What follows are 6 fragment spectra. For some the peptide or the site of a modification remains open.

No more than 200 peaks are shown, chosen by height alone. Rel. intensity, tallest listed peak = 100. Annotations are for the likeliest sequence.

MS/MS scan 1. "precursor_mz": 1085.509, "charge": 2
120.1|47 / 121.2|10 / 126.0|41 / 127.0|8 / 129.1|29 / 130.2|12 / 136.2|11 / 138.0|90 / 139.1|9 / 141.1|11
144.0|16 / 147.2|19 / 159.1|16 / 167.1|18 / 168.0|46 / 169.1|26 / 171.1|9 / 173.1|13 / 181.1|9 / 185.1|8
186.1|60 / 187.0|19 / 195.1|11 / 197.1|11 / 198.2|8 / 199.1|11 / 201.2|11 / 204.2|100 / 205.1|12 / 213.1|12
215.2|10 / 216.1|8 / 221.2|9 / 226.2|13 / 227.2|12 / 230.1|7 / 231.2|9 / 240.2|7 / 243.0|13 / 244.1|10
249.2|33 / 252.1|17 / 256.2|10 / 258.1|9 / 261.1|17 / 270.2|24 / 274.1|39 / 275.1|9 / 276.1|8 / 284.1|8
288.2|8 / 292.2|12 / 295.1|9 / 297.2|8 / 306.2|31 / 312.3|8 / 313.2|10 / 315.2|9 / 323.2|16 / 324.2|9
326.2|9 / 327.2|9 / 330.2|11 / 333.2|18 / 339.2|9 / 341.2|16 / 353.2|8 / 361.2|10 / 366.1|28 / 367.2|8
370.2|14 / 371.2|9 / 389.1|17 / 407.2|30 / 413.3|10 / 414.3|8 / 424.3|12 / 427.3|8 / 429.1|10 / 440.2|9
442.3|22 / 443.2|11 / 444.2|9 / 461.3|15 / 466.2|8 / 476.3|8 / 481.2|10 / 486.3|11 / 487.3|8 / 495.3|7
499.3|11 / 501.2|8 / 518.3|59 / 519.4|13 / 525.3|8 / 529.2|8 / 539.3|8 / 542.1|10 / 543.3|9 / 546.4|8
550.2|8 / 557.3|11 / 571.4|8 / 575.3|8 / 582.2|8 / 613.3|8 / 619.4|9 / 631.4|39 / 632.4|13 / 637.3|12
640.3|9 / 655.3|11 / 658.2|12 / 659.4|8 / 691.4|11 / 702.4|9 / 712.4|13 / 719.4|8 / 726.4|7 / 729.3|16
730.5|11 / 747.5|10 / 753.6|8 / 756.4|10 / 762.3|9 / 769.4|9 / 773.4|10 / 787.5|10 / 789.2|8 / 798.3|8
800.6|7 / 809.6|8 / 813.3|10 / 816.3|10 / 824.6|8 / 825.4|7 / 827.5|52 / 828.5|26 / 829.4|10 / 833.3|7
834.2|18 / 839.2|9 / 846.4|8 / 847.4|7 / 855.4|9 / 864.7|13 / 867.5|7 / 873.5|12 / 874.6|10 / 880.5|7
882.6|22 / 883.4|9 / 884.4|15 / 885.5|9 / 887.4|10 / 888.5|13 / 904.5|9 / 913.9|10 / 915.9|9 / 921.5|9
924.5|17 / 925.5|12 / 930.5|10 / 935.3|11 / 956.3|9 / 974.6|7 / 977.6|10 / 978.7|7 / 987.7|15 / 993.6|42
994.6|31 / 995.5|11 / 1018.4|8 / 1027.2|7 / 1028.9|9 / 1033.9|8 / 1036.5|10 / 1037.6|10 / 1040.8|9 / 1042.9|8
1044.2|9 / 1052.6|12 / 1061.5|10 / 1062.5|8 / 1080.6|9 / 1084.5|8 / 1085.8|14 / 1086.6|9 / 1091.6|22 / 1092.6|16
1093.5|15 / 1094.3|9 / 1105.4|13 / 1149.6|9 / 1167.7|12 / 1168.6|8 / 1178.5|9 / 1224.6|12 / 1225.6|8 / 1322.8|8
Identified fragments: 147.2 y1; 333.2 y3; 461.3 y4; 518.3 y5; 631.4 y6; 730.5 y7; 827.5 y8; 994.6 y9; 1091.6 y10; 1178.5 y11; 1322.8 y13; 159.1 b2; 306.2 b3; 407.2 b4; 575.3 b6; 747.5 b8; 129.1 y1-H2O; 315.2 y3-H2O; 993.6 y10-H3PO4; 1080.6 y11-H3PO4; 1167.7 y12-H3PO4; 1224.6 y13-H3PO4; 141.1 b2-H2O; 486.3 b5-H2O; 557.3 b6-H2O; 974.6 b11-H2O; 1061.5 b12-H2O; 476.3 a5; 719.4 a8; 120.1 immonium F; 519.4 y5 iso1; 632.4 y6 iso1; 828.5 y8 iso1; 995.5 y9 iso1; 1062.5 b12-H2O iso1; 1092.6 y10 iso1; 1168.6 y12-H3PO4 iso1; 1225.6 y13-H3PO4 iso1
Leading candidate: SAFTPATATGSSPS[+79.9663]PVLGQGEK (fairly high, 95%)
Chemical formula: C90H145N24O36P | Source protein: Intersectin-1 (ITSN1, Q15811) | Organism: Homo sapiens | Order taken from the database: S1-A2, P5-A6, T7-A8, G10-S11, G20-E21

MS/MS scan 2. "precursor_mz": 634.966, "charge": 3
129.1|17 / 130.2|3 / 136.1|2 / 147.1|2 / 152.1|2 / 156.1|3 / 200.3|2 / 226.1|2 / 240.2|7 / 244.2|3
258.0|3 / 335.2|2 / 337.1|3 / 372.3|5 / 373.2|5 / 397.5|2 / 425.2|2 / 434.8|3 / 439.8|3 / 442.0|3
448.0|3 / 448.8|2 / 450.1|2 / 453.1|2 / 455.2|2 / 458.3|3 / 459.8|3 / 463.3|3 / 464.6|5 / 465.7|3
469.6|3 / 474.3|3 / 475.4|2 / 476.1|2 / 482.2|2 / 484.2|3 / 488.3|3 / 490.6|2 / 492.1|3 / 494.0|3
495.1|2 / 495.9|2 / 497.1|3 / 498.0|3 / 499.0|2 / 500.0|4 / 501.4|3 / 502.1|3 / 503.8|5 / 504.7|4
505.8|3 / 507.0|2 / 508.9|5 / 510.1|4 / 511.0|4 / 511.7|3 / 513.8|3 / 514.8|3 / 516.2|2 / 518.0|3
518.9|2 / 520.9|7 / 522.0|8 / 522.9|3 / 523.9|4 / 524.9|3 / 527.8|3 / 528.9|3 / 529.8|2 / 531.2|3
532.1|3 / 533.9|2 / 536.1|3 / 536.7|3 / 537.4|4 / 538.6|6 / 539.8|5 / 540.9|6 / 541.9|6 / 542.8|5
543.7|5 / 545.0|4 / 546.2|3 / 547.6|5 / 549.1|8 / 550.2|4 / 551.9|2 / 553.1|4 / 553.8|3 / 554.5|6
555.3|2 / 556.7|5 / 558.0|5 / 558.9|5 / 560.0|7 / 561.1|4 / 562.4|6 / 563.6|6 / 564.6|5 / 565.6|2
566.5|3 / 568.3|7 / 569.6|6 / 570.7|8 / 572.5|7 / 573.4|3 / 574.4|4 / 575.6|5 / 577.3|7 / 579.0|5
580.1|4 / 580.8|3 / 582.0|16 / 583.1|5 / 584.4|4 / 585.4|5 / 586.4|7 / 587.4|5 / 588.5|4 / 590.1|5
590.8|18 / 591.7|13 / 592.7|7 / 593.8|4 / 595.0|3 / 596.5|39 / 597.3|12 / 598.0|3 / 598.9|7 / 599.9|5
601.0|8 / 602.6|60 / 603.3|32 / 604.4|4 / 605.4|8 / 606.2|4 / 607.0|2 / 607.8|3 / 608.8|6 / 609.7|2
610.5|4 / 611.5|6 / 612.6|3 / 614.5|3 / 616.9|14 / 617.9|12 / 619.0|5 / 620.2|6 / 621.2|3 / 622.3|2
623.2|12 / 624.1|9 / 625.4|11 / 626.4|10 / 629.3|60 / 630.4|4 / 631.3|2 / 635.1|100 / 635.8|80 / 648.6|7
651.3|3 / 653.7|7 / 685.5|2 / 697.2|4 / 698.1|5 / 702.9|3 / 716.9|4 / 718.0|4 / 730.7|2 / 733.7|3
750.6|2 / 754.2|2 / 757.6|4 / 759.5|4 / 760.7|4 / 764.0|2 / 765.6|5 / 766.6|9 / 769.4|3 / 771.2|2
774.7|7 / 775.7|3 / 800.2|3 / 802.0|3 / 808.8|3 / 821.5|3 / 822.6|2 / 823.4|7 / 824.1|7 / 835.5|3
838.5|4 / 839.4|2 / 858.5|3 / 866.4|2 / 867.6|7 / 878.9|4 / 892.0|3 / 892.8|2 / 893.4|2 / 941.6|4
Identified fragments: 147.1 y1; 625.4 y5; 823.4 y14^2; 373.2 b3; 240.2 b2-H2O; 590.8 b11-H3PO4^2; 602.6 prec-H3PO4^3; 629.3 prec-H2O^3
Leading candidate: EKDHSSSRPSS[+79.9663]PRPQK (low, 55%) or EKDHSS[+79.9663]SRPSSPRPQK (very low, 25%) or EKDHSSS[+79.9663]RPSSPRPQK (very low, 10%) or EKDHSSSRPS[+79.9663]SPRPQK (very low, 5%)
The site of the modification is ambiguous.
Source protein: BTB/POZ domain-containing protein 10 (BTBD10, Q9BSF8) | Organism: Homo sapiens

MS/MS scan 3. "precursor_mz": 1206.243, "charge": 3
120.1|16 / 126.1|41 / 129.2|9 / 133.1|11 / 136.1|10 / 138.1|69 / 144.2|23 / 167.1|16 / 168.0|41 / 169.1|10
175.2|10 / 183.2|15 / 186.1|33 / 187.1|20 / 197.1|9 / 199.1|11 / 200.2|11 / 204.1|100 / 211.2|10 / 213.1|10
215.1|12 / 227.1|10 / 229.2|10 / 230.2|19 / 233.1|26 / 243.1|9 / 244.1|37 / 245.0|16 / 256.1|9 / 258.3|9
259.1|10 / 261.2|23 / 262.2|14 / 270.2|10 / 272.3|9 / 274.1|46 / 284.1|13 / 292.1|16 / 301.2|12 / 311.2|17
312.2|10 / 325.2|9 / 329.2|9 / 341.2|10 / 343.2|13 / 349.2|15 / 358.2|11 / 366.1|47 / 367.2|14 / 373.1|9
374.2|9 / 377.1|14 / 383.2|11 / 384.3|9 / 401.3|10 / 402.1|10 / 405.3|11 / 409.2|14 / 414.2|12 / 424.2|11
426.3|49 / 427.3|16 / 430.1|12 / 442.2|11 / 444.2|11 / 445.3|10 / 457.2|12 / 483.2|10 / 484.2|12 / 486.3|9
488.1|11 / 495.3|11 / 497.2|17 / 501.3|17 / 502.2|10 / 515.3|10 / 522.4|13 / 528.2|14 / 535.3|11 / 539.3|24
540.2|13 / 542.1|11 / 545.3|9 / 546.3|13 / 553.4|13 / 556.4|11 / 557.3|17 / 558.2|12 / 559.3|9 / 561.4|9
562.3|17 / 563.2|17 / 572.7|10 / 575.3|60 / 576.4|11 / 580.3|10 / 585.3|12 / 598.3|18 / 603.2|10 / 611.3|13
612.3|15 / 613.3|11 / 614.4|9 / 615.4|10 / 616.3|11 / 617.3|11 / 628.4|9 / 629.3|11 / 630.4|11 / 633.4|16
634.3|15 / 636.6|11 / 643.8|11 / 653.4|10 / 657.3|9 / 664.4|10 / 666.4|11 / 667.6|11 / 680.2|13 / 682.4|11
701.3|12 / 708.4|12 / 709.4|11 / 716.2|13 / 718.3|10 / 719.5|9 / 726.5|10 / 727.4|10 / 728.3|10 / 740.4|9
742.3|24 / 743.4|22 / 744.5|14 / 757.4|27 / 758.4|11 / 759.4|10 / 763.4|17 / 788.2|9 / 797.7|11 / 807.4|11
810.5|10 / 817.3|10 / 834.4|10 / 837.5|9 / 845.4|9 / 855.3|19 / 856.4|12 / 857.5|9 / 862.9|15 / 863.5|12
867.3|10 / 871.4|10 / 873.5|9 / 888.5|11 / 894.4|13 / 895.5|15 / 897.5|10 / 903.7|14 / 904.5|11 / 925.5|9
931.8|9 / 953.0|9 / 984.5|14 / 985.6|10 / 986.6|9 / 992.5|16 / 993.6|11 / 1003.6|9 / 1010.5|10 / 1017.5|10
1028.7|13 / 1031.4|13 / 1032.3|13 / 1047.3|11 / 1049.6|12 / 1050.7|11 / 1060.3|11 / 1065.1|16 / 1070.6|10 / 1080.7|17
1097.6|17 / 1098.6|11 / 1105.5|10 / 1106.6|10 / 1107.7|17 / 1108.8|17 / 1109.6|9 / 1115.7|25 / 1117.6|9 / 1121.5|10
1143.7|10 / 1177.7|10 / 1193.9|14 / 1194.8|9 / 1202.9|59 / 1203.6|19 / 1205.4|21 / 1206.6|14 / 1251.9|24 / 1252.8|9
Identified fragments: 262.2 y2; 349.2 y3; 575.3 y5; 742.3 y6; 855.3 y7; 992.5 y8; 953.0 y17^2; 1003.6 y18^2; 1080.7 y20^2; 261.2 b2; 374.2 b3; 546.3 b5; 888.5 b8; 1115.7 b10; 984.5 b9-H2O; 1097.6 b10-H2O; 233.1 a2; 175.2 y1 or y3^2; 757.4 y7-H3PO4 or b7-H2O; 1202.9 y23^2 or y24-H3PO4^2; 120.1 immonium F; 576.4 y5 iso1; 856.4 y7 iso1; 985.6 b9-H2O iso1; 993.6 y8 iso1
Leading candidate: LFLGDQTINLPTSGPGTPDSIEGVSQHLS[+79.9663]PESSR (high, 98%)
Chemical formula: C152H243N42O58P | Source protein: Bridge-like lipid transfer protein family member 1 (BLTP1, Q2LD37) | Organism: Homo sapiens | Order taken from the database: L1-F2, G4-D5, Q6-I8, N9-L10, P11-G14, P15-G16, P18-Q26, P30-E31, S33-R34

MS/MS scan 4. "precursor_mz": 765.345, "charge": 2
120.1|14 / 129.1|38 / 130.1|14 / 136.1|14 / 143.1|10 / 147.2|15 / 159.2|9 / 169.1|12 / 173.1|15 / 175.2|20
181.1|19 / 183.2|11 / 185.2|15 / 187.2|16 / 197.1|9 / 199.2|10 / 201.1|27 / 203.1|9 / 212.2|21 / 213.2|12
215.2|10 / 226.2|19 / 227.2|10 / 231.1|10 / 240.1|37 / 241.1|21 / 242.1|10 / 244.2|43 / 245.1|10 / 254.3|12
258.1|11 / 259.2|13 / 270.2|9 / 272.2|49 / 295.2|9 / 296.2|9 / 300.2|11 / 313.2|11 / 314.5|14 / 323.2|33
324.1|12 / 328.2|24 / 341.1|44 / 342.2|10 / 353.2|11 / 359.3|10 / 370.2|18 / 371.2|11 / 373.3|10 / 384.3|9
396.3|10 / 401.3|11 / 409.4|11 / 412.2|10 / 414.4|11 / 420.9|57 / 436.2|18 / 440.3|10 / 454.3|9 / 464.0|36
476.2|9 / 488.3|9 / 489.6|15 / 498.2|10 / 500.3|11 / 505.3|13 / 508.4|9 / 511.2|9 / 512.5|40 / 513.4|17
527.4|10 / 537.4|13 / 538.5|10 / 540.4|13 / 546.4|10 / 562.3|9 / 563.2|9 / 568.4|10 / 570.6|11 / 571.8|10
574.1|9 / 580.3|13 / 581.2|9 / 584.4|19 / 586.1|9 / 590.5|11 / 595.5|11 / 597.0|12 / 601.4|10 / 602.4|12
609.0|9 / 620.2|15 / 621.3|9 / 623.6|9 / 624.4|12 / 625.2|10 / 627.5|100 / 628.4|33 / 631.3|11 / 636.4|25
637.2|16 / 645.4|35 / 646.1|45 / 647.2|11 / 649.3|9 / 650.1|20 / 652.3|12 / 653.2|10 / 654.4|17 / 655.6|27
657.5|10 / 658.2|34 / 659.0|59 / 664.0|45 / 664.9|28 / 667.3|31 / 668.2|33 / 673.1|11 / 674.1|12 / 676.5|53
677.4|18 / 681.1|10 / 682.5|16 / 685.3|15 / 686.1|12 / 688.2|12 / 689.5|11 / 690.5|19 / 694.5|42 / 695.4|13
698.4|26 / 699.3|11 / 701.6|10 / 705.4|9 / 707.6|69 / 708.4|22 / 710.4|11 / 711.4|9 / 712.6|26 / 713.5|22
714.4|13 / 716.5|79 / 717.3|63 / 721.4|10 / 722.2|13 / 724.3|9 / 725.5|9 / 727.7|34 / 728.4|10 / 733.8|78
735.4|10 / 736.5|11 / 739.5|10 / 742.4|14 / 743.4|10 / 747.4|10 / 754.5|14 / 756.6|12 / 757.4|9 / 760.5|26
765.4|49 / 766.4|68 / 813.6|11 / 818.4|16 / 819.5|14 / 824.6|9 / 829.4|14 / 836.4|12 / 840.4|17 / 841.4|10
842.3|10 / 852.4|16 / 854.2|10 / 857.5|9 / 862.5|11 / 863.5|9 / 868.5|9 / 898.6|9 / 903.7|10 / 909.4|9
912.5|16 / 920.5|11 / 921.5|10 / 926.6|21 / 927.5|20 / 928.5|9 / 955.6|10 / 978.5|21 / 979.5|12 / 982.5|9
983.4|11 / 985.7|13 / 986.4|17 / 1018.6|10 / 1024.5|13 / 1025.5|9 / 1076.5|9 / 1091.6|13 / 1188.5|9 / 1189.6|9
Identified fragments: 147.2 y1; 454.3 y4; 201.1 b2; 272.2 b3; 1076.5 b9; 129.1 y1-H2O; 323.2 y3-H2O; 978.5 b9-H3PO4; 1188.5 b11-H3PO4; 173.1 a2; 244.2 y2 or a3; 341.1 y3 or b4-H3PO4; 716.5 prec-H3PO4^2; 756.6 prec-H2O^2; 136.1 immonium Y; 979.5 b9-H3PO4 iso1
Leading candidate: SLAS[+79.9663]HLS[+79.9663]GYIPPK (very low, 35%) or S[+79.9663]LAS[+79.9663]HLSGYIPPK (very low, 30%) or SLASHLS[+79.9663]GY[+79.9663]IPPK (very low, 20%) or SLAS[+79.9663]HLSGY[+79.9663]IPPK (very low, 5%)
The site of the modification is ambiguous.
Source protein: Transcription factor IIIA (GTF3A, Q92664) | Organism: Homo sapiens

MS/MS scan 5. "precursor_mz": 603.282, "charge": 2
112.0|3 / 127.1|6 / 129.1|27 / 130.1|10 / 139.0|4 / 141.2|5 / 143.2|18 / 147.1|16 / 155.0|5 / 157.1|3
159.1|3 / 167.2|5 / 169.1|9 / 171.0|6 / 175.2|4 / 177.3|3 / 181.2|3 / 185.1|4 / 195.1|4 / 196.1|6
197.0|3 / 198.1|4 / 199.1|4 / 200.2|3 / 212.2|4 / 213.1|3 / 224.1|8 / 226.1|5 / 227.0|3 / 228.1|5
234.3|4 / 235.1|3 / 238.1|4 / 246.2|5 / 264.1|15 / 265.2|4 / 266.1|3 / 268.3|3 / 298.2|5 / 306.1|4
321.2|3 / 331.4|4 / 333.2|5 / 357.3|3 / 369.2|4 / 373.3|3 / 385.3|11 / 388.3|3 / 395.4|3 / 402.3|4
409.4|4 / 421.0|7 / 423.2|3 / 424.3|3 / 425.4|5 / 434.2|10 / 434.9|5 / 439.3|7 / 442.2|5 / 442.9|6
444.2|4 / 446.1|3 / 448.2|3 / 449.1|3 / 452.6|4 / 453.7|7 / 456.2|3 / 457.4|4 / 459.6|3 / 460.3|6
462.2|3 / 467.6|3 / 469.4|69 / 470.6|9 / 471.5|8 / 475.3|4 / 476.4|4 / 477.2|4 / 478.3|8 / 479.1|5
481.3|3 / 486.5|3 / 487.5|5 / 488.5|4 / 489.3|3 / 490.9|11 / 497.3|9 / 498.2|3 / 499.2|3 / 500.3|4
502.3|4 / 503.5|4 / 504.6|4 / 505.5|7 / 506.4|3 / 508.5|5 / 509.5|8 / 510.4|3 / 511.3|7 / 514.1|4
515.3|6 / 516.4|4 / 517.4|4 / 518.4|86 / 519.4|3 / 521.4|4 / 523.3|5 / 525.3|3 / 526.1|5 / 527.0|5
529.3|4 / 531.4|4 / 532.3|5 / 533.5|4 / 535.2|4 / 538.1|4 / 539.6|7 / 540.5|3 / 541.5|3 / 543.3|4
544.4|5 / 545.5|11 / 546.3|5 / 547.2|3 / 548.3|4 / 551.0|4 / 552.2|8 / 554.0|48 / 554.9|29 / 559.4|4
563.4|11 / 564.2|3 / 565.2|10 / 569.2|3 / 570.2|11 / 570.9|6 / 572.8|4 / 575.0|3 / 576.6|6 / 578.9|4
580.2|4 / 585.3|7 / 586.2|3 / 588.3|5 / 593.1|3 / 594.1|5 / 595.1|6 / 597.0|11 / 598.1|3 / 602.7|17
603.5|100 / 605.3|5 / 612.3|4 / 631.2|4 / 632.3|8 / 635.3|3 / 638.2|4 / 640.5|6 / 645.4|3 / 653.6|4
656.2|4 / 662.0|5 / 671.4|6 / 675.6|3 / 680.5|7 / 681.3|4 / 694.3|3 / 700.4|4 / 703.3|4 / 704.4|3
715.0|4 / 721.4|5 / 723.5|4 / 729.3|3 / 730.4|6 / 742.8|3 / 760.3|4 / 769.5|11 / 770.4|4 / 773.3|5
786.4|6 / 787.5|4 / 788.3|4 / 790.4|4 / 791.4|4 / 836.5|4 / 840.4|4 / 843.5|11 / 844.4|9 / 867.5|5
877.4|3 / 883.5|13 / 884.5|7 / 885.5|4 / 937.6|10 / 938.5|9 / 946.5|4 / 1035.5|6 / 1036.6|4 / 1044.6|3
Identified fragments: 147.1 y1; 246.2 y2; 333.2 y3; 563.4 y5; 730.4 y6; 434.2 y7^2; 1035.5 y9; 518.4 y9^2; 268.3 b3; 129.1 y1-H2O; 632.3 y6-H3PO4; 769.5 y7-H3PO4; 385.3 y7-H3PO4^2; 421.0 y8-H3PO4^2; 937.6 y9-H3PO4; 469.4 y9-H3PO4^2; 143.2 a2; 545.5 b6-H3PO4 or y5-H2O; 554.0 prec-H3PO4^2; 770.4 y7-H3PO4 iso1; 1036.6 y9 iso1
Leading candidate: GLPAHS[+79.9663]TESVK (low, 50%) or GLPAHST[+79.9663]ESVK (low, 40%) or GLPAHSTES[+79.9663]VK (very low, 5%)
The site of the modification is ambiguous.
Source protein: Monocarboxylate transporter 14 (SLC16A14, Q7RTX9) | Organism: Homo sapiens

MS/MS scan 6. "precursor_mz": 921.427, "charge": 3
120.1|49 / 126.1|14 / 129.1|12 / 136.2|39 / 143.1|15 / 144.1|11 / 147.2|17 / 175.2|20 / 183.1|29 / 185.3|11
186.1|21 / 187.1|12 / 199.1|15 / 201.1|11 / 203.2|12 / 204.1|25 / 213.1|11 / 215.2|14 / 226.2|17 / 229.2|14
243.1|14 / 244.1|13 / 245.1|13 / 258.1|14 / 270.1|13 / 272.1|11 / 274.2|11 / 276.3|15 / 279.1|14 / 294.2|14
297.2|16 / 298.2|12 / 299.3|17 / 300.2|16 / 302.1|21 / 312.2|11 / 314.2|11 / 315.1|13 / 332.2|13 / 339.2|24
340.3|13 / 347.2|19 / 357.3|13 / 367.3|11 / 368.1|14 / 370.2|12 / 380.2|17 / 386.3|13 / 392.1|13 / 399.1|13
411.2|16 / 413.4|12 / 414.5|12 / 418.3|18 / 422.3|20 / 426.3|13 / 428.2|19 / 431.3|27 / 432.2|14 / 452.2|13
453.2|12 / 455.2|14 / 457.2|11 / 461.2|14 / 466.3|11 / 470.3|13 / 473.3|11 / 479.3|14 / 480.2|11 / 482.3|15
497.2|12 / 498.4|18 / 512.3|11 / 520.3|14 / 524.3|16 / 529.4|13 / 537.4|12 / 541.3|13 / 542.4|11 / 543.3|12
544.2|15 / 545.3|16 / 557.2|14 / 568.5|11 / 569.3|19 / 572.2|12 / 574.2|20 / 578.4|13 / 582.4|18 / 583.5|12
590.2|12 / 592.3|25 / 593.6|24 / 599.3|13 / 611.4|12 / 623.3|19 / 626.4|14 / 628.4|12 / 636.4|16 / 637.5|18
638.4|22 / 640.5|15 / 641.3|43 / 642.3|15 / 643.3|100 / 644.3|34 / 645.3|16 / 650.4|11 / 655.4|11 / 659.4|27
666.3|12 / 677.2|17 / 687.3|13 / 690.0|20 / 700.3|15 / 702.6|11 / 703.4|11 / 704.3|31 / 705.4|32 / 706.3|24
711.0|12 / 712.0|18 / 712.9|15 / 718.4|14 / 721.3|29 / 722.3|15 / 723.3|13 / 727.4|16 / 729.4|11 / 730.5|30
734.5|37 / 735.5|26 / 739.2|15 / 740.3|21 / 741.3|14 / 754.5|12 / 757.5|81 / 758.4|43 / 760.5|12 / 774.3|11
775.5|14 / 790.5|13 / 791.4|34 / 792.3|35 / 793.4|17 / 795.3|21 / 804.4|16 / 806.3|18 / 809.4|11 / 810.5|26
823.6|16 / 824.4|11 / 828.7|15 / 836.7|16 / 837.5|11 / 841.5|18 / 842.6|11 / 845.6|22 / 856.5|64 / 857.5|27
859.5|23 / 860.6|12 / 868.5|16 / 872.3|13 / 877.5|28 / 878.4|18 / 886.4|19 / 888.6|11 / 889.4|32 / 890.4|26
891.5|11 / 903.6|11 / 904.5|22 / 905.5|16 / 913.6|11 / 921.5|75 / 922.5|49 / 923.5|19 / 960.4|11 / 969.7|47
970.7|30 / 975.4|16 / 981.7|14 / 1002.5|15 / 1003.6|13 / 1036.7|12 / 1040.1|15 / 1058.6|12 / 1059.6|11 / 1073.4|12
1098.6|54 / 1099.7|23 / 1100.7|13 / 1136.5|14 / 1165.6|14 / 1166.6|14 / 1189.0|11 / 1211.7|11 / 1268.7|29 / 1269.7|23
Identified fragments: 147.2 y1; 276.3 y2; 418.3 y4; 643.3 y6; 757.5 y7; 856.5 y8; 969.7 y9; 1098.6 y10; 1211.7 y11; 1268.7 y12; 175.2 b2; 975.4 b10; 659.4 b8-H3PO4; 877.5 b10-H3PO4; 120.1 immonium F; 644.3 y6 iso1; 758.4 y7 iso1; 857.5 y8 iso1; 878.4 b10-H3PO4 iso1; 970.7 y9 iso1; 1099.7 y10 iso1; 1269.7 y12 iso1
Leading candidate: SSGTAS[+79.9663]SVAFT[+79.9663]PLQGLEIVNPQAAEK (very low, 30%) or SSGTASS[+79.9663]VAFT[+79.9663]PLQGLEIVNPQAAEK (very low, 25%) or SSGT[+79.9663]ASSVAFT[+79.9663]PLQGLEIVNPQAAEK (very low, 20%) or S[+79.9663]SGTASSVAFT[+79.9663]PLQGLEIVNPQAAEK (very low, 15%)
The site of the modification is ambiguous.
Source protein: U4/U6 small nuclear ribonucleoprotein Prp31 (PRPF31, Q8WWY3) | Organism: Homo sapiens

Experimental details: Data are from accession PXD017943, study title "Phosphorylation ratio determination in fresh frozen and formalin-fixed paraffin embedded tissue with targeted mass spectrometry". Origin (species): Homo sapiens. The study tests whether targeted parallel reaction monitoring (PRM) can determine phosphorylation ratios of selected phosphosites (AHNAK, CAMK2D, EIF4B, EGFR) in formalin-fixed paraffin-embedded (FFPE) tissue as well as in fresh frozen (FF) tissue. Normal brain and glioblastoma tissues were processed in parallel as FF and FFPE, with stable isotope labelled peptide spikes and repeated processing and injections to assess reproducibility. The instrument used was Orbitrap Fusion Lumos. Fragment masses are of low resolution, good to about 0.5 m/z.